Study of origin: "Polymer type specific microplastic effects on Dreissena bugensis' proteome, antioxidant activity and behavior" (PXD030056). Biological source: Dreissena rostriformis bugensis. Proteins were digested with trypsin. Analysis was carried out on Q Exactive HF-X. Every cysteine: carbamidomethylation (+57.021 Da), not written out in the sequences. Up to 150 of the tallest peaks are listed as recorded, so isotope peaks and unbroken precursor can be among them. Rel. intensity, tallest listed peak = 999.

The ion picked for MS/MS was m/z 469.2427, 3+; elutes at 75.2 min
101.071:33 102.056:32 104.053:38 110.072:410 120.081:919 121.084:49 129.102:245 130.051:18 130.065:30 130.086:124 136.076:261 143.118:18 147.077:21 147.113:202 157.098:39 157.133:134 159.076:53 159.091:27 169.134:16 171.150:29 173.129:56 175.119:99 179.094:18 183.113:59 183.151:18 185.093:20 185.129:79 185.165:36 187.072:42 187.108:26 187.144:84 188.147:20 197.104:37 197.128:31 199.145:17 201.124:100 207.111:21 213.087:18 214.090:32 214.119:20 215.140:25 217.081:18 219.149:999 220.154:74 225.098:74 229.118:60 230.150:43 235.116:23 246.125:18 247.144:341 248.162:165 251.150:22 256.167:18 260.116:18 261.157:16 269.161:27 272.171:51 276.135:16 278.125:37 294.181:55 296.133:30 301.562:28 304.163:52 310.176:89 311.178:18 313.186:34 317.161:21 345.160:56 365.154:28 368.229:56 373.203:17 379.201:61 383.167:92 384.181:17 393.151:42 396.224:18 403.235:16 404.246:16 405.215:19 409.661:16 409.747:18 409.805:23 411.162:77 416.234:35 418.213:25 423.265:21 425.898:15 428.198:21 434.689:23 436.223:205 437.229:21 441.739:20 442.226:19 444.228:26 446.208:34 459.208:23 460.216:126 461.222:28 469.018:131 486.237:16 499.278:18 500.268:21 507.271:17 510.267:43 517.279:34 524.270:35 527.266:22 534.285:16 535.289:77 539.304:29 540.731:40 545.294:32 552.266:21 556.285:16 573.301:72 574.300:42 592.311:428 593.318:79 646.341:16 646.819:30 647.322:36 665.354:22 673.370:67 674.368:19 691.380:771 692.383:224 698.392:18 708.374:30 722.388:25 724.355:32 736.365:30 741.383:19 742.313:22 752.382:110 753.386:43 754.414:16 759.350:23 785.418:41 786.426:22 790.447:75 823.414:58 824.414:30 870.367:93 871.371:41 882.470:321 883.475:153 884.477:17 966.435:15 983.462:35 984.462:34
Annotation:
101.071 imm Q
110.072 imm H
120.081 imm F
121.084 imm F M+1
129.102 y1-H2O
130.086 y1-NH3
136.076 imm Y
147.077 y2-NH3^2+
147.113 y1
201.124 a2
229.118 b2
278.125 internal ASH-H2O
296.133 internal ASH
310.176 y2
311.178 y2 M+1
405.215 internal QLY
411.162 internal DASH
423.265 y3
428.198 b8^2+
441.739 y7^2+
460.216 internal PSFQ
461.222 internal PSFQ M+1
510.267 y8^2+
534.285 y4-NH3
573.301 internal PSFQL
574.300 internal PSFQL M+1
646.819 y11^2+
647.322 y11^2+ M+1
698.392 y5
736.365 internal PSFQLY
785.418 y6
786.426 y6 M+1
882.470 y7
883.475 y7 M+1
884.477 y7 M+2
966.435 b9-NH3
983.462 b9
984.462 b9 M+1
Best candidate: IDASHPSFQLYK
Reliability: 0.95
Modifications: none | Chemical formula: C65H96N16O19 | Monoisotopic mass: 1404.7038 Da | Mass error: +1.8 ppm | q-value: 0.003 | Source protein: Peptidase C1A papain C-terminal domain-containing protein (DPMN_033259, A0A9D4M5E5) | Protein positions: 122-133 | Termini: one end was not made by the enzyme